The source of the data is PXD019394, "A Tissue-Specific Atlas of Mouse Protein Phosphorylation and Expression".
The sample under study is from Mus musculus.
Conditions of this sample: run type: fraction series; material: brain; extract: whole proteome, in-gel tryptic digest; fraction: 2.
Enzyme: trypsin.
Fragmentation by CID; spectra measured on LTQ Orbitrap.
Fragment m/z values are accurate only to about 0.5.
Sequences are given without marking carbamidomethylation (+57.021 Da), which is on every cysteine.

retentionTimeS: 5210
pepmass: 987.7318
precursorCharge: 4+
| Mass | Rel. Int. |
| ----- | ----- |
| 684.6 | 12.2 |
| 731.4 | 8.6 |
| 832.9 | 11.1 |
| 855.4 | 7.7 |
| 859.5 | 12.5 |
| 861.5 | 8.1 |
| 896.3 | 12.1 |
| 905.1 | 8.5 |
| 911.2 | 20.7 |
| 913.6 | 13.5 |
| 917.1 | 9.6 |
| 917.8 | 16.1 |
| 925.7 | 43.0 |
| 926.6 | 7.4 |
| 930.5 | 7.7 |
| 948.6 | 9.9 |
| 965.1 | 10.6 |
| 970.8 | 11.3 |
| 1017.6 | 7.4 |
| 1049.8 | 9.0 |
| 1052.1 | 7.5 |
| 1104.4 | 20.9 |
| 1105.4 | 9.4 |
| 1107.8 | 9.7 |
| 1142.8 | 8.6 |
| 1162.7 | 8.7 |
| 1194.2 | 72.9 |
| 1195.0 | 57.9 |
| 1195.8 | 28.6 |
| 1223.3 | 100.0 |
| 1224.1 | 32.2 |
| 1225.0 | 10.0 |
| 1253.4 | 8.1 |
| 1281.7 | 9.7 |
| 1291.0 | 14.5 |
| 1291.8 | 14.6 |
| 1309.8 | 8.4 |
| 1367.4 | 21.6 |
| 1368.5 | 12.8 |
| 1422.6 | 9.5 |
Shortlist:
1) TESIEEHATPNSAPAQWPGVSSLINLLSSAQDEDQPK selected as M+1	more likely than not, 65%
2) TESIEEHATPN[Deamidated]SAPAQWPGVSSLINLLSSAQDEDQPK	less likely, 15%
3) TESIEEHATPNSAPAQWPGVSSLIN[Deamidated]LLSSAQDEDQPK	less likely, 5%
4) anything else	less likely, 15%
Source protein: DmX-like protein 2 (Dmxl2, Q8BPN8)
Organism: Mus musculus
Measured neutral mass: 3946.898 Da (M+1 peak)
Assignments (top candidate):
684.6,b13 2+
731.4,y6
859.5,y7
925.7,b17 2+
930.5,y8
1017.6,y9
1049.8,y20 2+
1052.1,b20 2+
1104.4,y10
1105.4,y10 iso1
1142.8,y21 2+
1281.7,y24-H2O 2+
1291.0,y24 2+
1367.4,b13
1368.5,b13 iso1
1422.6,b27 2+